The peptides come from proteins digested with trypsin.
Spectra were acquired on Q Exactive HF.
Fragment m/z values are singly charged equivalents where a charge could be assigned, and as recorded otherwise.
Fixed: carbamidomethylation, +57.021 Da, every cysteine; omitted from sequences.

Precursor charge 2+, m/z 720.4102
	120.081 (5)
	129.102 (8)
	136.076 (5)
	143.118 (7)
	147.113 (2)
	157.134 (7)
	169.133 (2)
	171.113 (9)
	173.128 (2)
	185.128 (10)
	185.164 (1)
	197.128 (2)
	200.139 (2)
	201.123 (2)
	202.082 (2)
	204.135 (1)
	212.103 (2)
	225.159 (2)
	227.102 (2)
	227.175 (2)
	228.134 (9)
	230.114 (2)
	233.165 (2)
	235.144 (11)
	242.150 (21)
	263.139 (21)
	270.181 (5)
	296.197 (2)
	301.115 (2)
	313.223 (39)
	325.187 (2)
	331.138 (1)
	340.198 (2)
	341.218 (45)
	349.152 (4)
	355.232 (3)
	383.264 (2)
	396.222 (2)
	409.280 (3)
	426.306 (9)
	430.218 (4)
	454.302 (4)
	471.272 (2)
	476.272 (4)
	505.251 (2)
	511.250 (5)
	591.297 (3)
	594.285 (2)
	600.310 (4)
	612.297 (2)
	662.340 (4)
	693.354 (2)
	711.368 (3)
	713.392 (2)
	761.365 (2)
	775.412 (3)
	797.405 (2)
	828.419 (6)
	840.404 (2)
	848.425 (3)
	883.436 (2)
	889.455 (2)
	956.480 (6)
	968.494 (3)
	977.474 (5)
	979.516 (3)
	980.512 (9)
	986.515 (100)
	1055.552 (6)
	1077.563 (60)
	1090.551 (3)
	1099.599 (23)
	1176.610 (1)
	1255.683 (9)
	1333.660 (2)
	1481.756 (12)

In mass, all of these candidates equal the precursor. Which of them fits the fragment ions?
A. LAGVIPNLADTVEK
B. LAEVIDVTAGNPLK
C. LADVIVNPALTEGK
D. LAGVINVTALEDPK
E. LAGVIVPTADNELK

Choice A (LAGVIPNLADTVEK). b and y ion matches: 13 for A, 3 for B, 4 for C, 8 for D and 8 for E.

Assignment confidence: 99%
Annotation:
m/z 129.10: y1-H2O+
m/z 147.11: y1+
m/z 157.13: a2+
m/z 173.13: int TV-CO
m/z 185.13: b2+
m/z 200.14: int NL-CO
m/z 201.12: int TV
m/z 212.10: int PN
m/z 228.13: int NL
m/z 242.15: b3+
m/z 270.18: int GVI
m/z 313.22: a4+
m/z 325.19: int IPN
m/z 341.22: b4+
m/z 396.22: int PNLA
m/z 426.31: a5+
m/z 454.30: b5+
m/z 476.27: y4+
m/z 511.25: int PNLAD
m/z 591.30: y5+
m/z 612.30: int PNLADT
m/z 662.34: y6+
m/z 775.41: y7+
m/z 889.46: y8+
m/z 986.52: y9+
m/z 1099.60: y10+
m/z 1255.68: y12+